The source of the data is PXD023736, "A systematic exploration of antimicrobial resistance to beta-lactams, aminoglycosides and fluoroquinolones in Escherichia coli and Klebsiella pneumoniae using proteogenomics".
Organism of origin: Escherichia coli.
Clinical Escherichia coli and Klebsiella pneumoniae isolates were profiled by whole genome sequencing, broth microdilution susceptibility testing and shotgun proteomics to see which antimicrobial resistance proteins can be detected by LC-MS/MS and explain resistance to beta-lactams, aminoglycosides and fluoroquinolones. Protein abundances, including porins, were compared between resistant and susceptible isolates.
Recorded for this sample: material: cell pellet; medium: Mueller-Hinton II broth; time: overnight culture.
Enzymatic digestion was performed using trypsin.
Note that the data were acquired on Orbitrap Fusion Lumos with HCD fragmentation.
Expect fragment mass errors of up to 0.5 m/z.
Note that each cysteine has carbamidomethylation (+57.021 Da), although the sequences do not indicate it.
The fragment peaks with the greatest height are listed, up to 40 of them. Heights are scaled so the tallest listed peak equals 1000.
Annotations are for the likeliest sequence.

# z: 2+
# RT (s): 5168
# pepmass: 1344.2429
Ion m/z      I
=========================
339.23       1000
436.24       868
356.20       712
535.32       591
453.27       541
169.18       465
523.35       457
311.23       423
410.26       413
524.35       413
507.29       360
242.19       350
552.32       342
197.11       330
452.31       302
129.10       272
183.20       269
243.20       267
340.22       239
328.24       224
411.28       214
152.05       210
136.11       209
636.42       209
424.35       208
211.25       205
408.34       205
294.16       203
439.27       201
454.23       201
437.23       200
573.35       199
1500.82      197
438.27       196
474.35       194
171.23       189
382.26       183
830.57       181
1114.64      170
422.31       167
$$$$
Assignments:
y4 474.35
y5 +V 573.35
y8 +TGV 830.57
y10 +HF 1114.64
y14 1500.82
b2 +LG 171.23
b3 +A 242.19
b4 +N 356.20
b5 +P 453.27
b6 +V 552.32
y1-H2O 129.10
b4-NH3 339.23
b5-NH3 436.24
b6-NH3 535.32
a4 328.24
b5-NH3 isotope 437.23
b5 isotope 454.23
Proposed peptides:
1. LGANPVPLQLAIGAEEHFTGVVDLVK (prob. 0.90)
Elemental formula: C123H199N31O36
Monoisotopic mass: 2686.4694 Da
Error: +0.7 ppm
Intensity explained: 50%
Cleavages seen: 10 of 25
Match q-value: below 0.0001
Protein match: Elongation factor G (fusA, P0A6N0)
Measured neutral mass: 2686.471 Da